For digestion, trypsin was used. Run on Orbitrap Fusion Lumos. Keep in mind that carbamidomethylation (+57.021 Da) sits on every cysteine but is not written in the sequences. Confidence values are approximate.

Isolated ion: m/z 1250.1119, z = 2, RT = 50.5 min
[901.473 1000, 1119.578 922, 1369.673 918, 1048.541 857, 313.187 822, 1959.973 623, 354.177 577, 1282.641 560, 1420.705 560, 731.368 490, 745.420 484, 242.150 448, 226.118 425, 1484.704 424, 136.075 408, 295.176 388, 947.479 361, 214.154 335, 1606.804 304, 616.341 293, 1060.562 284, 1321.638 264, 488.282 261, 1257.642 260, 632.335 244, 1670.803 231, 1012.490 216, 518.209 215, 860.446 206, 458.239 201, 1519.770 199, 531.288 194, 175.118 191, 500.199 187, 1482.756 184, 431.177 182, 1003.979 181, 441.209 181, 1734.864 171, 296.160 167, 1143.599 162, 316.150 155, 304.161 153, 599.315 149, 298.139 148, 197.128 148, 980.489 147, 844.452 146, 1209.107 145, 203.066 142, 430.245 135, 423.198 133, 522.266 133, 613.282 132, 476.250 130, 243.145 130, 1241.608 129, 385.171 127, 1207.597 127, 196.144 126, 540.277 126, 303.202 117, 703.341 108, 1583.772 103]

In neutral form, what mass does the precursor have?
2498.209 Da = 2 × (m/z − 1.00728).

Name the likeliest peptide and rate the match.
QIAYPQQSVYNM(+15.99)LSDLTNIER (99%)

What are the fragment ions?
Y immonium at 136.075, y1 at 175.118, a2 at 214.154, b2 at 242.150, b3-H2O at 295.176, b3-NH3 at 296.160, internal-LSD-H2O at 298.139, y2 at 304.161, b3 at 313.187, internal-LSD at 316.150, internal-PQQ at 354.177, internal-PQQS at 441.209, b4-H2O at 458.239, b4 at 476.250, y4 at 531.288, internal-PQQSV at 540.277, y5 at 632.335, internal-PQQSVY at 703.341, y6 at 745.420, y7 at 860.446, y8 at 947.479, y17-CH4SO²⁺ at 980.489, y17-NH3²⁺ at 1003.979, y17²⁺ at 1012.490, y9 at 1060.562, y10-CH4SO at 1143.599, y10 at 1207.597, precursor-NH3²⁺ at 1241.608, y11-CH4SO at 1257.642, y11 at 1321.638, y12-CH4SO at 1420.705, y12 at 1484.704, y13-CH4SO at 1519.770, y13 at 1583.772, y14-CH4SO at 1606.804, y14 at 1670.803, y15-CH4SO at 1734.864, y17-CH4SO at 1959.973

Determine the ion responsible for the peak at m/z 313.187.
What appears at m/z 313.187 is b3, namely the first 3 residues (QIA), charge 1+.